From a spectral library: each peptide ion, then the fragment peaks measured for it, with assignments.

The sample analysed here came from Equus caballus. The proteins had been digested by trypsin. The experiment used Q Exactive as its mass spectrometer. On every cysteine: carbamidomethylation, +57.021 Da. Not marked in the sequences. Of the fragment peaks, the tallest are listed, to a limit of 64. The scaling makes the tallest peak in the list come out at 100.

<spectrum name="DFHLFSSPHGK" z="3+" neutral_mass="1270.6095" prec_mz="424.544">
<mz_values>130.065 130.087 130.106 132.102 136.076 138.066 147.113 155.081 166.061 175.087 175.119 178.134 183.149 186.112 186.124 195.088 196.133 203.139 204.134 207.113 207.124 213.098 217.097 217.109 223.155 233.128 233.165 235.107 235.119 251.150 261.124 268.108 285.134 292.140 302.207 304.142 310.151 318.145 323.182 333.167 341.193 351.178 360.191 365.124 380.208 382.151 389.218 398.219 400.162 403.207 417.212 420.235 438.246 446.240 485.251 513.246 517.316 525.277 545.309 559.262 612.309 644.376 660.313 759.377</mz_values>
<intensity_values>12 12 6 5 25 12 13 8 26 14 8 10 5 21 9 30 5 100 31 5 19 12 8 17 40 9 16 49 62 40 15 8 17 5 31 8 7 13 9 8 58 25 9 5 14 29 11 13 88 8 13 21 39 7 7 23 12 8 19 7 22 6 6 11</intensity_values>
<ion>"" "y1-NH3" "" "" "" "" "y1" "" "" "" "" "" "" "" "y2-H2O" "" "" "" "y2" "" "" "" "" "" "" "" "" "a2" "" "" "" "" "" "internal PHG" "" "" "" "" "y3-H2O" "" "y3" "" "" "" "" "b3-H2O" "" "internal FHL" "b3" "" "" "y4-H2O" "y4" "" "a4" "b4" "" "y5" "" "" "y6" "" "b5" "y7"</ion>
</spectrum>
Match confidence: 99%